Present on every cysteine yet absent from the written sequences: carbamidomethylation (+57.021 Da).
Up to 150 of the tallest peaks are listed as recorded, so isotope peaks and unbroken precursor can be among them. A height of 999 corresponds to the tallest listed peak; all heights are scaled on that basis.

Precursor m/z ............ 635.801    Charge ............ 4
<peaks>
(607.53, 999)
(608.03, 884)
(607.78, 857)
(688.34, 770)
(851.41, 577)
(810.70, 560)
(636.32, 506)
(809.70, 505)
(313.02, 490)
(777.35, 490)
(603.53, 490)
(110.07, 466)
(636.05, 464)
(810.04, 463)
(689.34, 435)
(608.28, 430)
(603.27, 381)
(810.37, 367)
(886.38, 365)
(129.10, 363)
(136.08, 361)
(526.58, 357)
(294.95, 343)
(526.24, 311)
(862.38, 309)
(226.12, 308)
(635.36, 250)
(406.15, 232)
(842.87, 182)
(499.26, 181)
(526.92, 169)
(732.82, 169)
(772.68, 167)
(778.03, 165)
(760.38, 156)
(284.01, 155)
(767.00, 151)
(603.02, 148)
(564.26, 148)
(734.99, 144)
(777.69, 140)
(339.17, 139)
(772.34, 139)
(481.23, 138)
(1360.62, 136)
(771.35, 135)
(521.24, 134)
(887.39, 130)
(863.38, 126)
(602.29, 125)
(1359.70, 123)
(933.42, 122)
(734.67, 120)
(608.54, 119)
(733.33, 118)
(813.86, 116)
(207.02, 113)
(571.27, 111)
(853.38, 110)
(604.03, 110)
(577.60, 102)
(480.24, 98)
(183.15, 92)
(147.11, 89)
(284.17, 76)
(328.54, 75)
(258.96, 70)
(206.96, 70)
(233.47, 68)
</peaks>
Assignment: LPQSQSKSGYSSSSHQYPSGYHK - 99%
Chemical formula: C110H162N32O38
Theoretical neutral mass: 2539.1728 Da
Explained intensity: 56%
Taxon: Homo sapiens
Identified fragments: 607.53 y22^4; 608.03 y22^4 13C2; 607.78 y22^4 13C; 688.34 y6; 851.41 y7; 810.70 y22^3 13C3; 809.70 y22^3; 777.35 y21^3; 110.07 Imm-H; 810.04 y22^3 13C; 689.34 y6 13C; 608.28 y22^4 13C3; 810.37 y22^3 13C2; 886.38 y16^2; 129.10 y1-H2O; 136.08 Imm-Y; 842.87 y15^2; 732.82 y13^2; 778.03 y21^3 13C2; 777.69 y21^3 13C; 481.23 y8-H2O^2; 521.24 b15^3; 602.29 y10^2; 734.67 y20^3; 733.33 y13^2 13C; 183.15 a2; 147.11 y1; 284.17 y2

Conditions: Species of origin: Homo sapiens. Enzyme: trypsin. Fragmented using HCD.